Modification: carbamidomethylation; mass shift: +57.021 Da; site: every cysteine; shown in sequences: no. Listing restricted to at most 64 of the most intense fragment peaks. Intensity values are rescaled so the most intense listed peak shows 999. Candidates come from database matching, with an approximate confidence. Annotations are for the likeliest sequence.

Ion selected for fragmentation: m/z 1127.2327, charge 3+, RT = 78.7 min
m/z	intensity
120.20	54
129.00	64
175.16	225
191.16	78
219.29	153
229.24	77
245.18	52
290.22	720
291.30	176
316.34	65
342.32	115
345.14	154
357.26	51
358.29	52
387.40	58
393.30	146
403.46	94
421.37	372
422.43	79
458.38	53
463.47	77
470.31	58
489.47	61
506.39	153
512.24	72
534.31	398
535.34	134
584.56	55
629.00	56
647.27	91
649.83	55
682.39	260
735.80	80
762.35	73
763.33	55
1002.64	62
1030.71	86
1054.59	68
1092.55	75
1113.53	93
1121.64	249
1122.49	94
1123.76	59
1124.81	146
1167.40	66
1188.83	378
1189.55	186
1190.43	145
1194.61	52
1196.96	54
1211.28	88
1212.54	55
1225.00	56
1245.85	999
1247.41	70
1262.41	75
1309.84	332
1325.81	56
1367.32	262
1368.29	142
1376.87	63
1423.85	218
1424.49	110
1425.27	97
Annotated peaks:
| m/z | ion |
|---|---|
| 120.20 | imm. F |
| 175.16 | y1 |
| 191.16 | a2 |
| 219.29 | b2 |
| 290.22 | b3 |
| 393.30 | a4 |
| 421.37 | b4 |
| 422.43 | b4 iso1 |
| 463.47 | y8(2+) |
| 470.31 | y4-H2O |
| 506.39 | a5 |
| 534.31 | b5 |
| 535.34 | b5 iso1 |
| 647.27 | b6 |
| 682.39 | y6 |
| 735.80 | y14(2+) |
| 762.35 | b7 |
| 1002.64 | y19(2+) |
| 1121.64 | prec-H2O(3+) |
| 1124.81 | y21(2+) |
| 1188.83 | y22(2+) |
| 1245.85 | y23(2+) |
| 1309.84 | y24(2+) |
| 1367.32 | y25(2+) |
| 1376.87 | b12 |
| 1423.85 | y26(2+) |
Assignment: AFAMIIDKLEEDIN[Deamidated]SSMTNSTAASRPPVTLR [30%] / AFAMIIDKLEEDINSSMTN[Deamidated]STAASRPPVTLR [10%]
Observed mass: 3378.676 Da

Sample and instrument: Species of origin: Mus musculus. Sample details: material: retina; genotype: RhoP23H/WT heterozygous; health: retinitis pigmentosa model (autosomal dominant). The protease used was trypsin. Acquired on Orbitrap Fusion Lumos with HCD. Fragments were measured at unit resolution, so match them within 0.5 m/z.